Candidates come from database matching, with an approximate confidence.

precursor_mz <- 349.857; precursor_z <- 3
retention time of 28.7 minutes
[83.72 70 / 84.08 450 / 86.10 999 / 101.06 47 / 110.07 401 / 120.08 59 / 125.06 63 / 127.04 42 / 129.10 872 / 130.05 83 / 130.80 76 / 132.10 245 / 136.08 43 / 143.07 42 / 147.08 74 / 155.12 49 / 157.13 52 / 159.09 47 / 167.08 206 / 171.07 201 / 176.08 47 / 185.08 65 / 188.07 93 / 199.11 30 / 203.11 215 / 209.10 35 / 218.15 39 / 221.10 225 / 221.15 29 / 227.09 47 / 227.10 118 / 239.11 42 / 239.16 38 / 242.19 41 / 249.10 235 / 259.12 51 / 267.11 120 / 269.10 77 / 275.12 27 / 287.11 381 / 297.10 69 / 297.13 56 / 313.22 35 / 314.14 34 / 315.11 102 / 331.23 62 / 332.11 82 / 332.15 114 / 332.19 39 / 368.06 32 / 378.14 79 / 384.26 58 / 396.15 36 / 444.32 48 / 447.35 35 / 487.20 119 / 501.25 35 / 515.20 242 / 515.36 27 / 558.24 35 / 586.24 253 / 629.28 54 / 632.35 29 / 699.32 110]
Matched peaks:
y1	132.10
y3	331.23
y4	444.32
y5	515.36
b2	267.11
b3	396.15
y3-H2O	313.22
b2-H2O	249.10
b3-H2O	378.14
b4-H2O	515.20
b5-H2O	586.24
b6-H2O	699.32
a2	239.11
int(ALKA)	384.26
imm(K-NH3)	84.08
imm(L/I)	86.10
imm(H)	110.07
What it could be:
1. EHEHALKAL, secure, 99%
PTMs: none
Chemical formula: C46H74N14O14
Intensity explained: 44%
Backbone bonds with an ion: 6 of 8
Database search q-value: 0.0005
Protein's organism: Homo sapiens
Order not shown by the fragments: E1-H2, K7-A8

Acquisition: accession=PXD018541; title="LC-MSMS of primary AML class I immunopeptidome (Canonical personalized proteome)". The sample comes from Homo sapiens. About 98 million thawed leukemic blasts were snap-frozen. MHC class I peptides were immunopurified and analysed by label-free LC-MS/MS on a Q Exactive HF, mostly in two technical replicates per sample. Conditions of this sample: material: leukemic blasts; clinical group: acute myeloid leukemia; extract: MHC class I peptides. The peptides went into the measurement without being digested by a protease. The mass spectrometer was Q Exactive HF.